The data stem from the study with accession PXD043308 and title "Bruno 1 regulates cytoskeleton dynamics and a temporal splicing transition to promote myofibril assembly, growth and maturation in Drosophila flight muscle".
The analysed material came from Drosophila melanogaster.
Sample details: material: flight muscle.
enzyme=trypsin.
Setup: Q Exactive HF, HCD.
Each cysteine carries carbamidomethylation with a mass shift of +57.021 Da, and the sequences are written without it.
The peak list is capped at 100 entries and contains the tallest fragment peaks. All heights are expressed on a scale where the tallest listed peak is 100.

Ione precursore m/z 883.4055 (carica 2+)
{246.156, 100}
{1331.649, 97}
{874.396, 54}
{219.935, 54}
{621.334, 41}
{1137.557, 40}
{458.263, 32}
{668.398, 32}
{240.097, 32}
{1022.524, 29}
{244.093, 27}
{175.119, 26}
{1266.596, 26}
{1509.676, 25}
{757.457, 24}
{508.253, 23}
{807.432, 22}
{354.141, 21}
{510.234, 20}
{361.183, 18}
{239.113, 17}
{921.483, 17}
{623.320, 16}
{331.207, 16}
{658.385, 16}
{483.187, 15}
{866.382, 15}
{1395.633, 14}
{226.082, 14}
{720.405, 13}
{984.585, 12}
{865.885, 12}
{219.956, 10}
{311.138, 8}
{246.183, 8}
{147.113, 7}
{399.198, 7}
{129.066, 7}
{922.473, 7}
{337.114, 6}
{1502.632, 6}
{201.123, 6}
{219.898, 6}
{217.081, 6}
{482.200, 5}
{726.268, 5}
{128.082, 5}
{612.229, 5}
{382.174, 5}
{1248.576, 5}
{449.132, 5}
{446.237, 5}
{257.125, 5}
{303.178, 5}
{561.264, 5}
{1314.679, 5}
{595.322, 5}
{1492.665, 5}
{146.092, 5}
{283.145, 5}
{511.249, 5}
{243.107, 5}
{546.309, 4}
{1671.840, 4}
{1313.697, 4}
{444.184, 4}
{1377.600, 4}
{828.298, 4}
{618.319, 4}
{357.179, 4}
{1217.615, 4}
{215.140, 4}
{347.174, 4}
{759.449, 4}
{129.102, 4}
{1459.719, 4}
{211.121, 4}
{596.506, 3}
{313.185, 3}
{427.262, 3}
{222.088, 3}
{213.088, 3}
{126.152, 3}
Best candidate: QQNEEDTNSVLFDAR
Confidence in the match: almost certain
PTMs: none; Chemical formula: C72H112N22O30; Monoisotopic mass: 1764.7915 Da; Mass error: +2.8 ppm; Share of listed intensity explained: 53%; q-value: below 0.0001; Organism: Drosophila melanogaster; Observed mass: 1764.796 Da; Stretches of unproven order: none
Peaks accounted for: 175.119 y1, 246.156 y2, 361.183 y3, 508.253 y4, 621.334 y5, 720.405 y6, 807.432 y7, 921.483 y8, 1022.524 y9, 1137.557 y10, 1266.596 y11, 1395.633 y12, 1509.676 y13, 257.125 b2, 1248.576 y11-H2O, 1492.665 y13-NH3, 239.113 b2-H2O, 240.097 b2-NH3, 354.141 b3-NH3, 482.200 b4-H2O, 483.187 b4-NH3, 612.229 b5-NH3, 726.268 b6-H2O, 828.298 b7-NH3, 1502.632 b13-H2O, 874.396 precursor-H2O²⁺, 217.081 internal DT, 226.082 internal NE-H2O, 243.107 internal QN, 244.093 internal NE